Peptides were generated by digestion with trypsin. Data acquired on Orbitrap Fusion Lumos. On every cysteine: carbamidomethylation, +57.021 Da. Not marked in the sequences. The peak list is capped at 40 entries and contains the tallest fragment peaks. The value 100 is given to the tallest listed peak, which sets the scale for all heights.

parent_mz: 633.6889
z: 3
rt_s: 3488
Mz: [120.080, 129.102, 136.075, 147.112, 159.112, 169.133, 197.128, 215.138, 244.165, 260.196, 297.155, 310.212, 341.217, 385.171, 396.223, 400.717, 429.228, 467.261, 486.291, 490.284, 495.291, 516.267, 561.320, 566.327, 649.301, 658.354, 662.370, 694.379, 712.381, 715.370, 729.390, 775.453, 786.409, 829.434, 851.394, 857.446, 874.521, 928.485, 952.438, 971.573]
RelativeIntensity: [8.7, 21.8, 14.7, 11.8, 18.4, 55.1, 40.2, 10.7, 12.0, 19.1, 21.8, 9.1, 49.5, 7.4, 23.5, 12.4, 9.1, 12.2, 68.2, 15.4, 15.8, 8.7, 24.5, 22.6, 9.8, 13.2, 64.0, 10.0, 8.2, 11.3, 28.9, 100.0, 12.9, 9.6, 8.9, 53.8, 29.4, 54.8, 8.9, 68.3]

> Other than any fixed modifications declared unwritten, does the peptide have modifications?
The answer is no.

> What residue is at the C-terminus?
Lysine [K].

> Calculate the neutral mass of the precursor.
1898.045 Da, obtained as 3 × (m/z − 1.00728).

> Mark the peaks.
147.11 -> y1 +K, 260.20 -> y2 +I, 490.28 -> y4 +TE, 561.32 -> y5 +A, 662.37 -> y6 +T, 775.45 -> y7 +I, 874.52 -> y8 +V, 971.57 -> y9 +P, 486.29 -> y9++, 467.26 -> b5, 566.33 -> b6 +V, 729.39 -> b7 +Y, 857.45 -> b9 +AG, 928.49 -> b10 +A, 129.10 -> y1-H2O, 169.13 -> internal PV-CO, 197.13 -> internal PV, 215.14 -> internal IT, 297.16 -> internal PAQ, 310.21 -> internal PVI, 396.22 -> internal PAQV, 495.29 -> internal PAQVV, 658.35 -> internal PAQVVY, 136.08 -> immonium Y

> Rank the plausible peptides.
APAQVVYAGAPVITATEIK
How sure: 98%

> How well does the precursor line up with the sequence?
Since the calculated m/z is 633.6910, the error works out to -3.4 ppm.

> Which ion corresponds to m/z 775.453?
The identity of the m/z 775.453 peak is y7: the last 7 residues (ITATEIK), charge 1+.